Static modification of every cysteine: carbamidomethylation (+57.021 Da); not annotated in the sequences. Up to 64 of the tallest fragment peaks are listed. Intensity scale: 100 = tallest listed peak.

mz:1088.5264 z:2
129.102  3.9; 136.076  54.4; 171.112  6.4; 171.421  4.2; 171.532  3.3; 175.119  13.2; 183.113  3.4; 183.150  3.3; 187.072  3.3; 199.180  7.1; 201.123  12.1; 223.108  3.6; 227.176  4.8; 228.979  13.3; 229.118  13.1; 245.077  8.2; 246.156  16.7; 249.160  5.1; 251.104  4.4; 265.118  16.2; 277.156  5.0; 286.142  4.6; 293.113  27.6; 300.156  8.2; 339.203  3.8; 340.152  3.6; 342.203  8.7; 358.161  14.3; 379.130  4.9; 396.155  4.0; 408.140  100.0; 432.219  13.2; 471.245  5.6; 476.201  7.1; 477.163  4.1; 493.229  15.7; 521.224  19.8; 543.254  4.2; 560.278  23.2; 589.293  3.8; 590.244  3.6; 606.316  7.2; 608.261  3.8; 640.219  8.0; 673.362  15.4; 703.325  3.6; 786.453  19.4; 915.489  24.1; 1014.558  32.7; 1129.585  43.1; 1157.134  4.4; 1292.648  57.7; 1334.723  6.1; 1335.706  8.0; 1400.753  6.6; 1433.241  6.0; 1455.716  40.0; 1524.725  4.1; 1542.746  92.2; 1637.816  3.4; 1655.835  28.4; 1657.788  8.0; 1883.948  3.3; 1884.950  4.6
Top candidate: YEDLLSYYDVELIQGEAR
Est. probability: 99%
Modified residues: none; Molecular formula: C98H146N22O34; Calculated mass: 2175.0372 Da; Share of listed intensity explained: 84%; Cleavages seen: 15 of 17; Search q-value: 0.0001; Precursor neutral mass: 2175.038 Da
Peak identities:
175.12 → y1
246.16 → y2
432.22 → y4
560.28 → y5
673.36 → y6
786.45 → y7
915.49 → y8
1014.56 → y9
1129.59 → y10
1292.65 → y11
1455.72 → y12
1542.75 → y13
1655.84 → y14
1883.95 → y16
293.11 → b2
408.14 → b3
521.22 → b4
543.25 → y5-NH3
1524.73 → y13-H2O
1637.82 → y14-H2O
703.33 → b6-H2O
265.12 → a2
493.23 → a4
183.11 → internal LS-H2O
187.07 → internal GE
199.18 → internal LL-CO
201.12 → internal LS
223.11 → internal SY-CO
227.18 → internal LL
229.12 → internal DL
245.08 → internal ED
251.10 → internal SY
340.15 → internal EDL-H2O
342.20 → internal DLL
358.16 → internal EDL
471.25 → internal EDLL
136.08 → imm. Y
1884.95 → y16 13C

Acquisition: Experimental condition: organism: Metallosphaera javensis; material: whole cells; treatment: none (host monoculture). Enzyme: trypsin. The peptide ions were fragmented by HCD; the mass spectrometer was Orbitrap Exploris 480.